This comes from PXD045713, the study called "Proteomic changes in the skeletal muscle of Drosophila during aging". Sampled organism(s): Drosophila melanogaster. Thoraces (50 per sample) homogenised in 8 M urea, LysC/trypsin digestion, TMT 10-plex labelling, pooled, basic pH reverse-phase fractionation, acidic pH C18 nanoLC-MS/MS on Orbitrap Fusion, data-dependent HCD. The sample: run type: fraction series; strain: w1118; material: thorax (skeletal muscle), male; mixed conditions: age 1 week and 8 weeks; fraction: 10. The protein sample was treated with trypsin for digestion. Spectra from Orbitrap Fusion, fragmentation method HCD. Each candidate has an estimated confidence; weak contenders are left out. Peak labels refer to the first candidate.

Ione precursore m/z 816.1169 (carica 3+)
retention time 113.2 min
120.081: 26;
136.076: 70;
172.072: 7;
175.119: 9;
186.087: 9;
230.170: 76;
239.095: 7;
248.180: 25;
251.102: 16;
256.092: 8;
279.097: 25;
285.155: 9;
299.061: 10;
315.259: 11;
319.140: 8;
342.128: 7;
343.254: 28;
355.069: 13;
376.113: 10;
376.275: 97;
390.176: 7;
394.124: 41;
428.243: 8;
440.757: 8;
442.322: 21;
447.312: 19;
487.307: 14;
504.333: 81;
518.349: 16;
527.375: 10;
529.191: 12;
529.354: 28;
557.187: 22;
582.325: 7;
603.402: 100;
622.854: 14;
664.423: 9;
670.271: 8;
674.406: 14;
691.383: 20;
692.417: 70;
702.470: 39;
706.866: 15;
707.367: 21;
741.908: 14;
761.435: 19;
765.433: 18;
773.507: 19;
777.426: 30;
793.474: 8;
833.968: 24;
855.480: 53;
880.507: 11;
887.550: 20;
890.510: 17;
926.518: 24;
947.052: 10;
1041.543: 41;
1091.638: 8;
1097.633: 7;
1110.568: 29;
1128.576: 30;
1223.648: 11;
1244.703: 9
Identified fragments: 603.402 is y3, 376.275 is y1, 504.333 is y2, 230.170 is whole tag, 136.076 is immonium Y, 692.417 is b4, 855.480 is b5, 1041.543 is b7, 702.470 is y4, 1128.576 is b8, 1110.568 is b8-H2O, 343.254 is b1, 529.354 is b3, 120.081 is immonium F, 926.518 is b6, 442.322 is b2, 887.550 is y6, 773.507 is y5, 251.102 is internal SY, 487.307 is y2-NH3, 674.406 is b4-H2O, 1223.648 is b9-H2O, 315.259 is a1, 664.423 is a4, 186.087 is internal NA, 285.155 is internal ING, 1091.638 is y8, 319.140 is internal NGF, 390.176 is internal GFNA, 172.072 is internal NG
Peptide: [TMT6plex]-IVSYYADSINGFNAVVQK[TMT6plex] [secure]
Calculated monoisotopic mass: 2445.3310 Da
Precursor mass error: -0.9 ppm
Matched intensity: 66%
Bonds covered: 15 of 17
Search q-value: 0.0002
Source protein: Cuticular protein 64Ad (Cpr64Ad, Q9VZF9)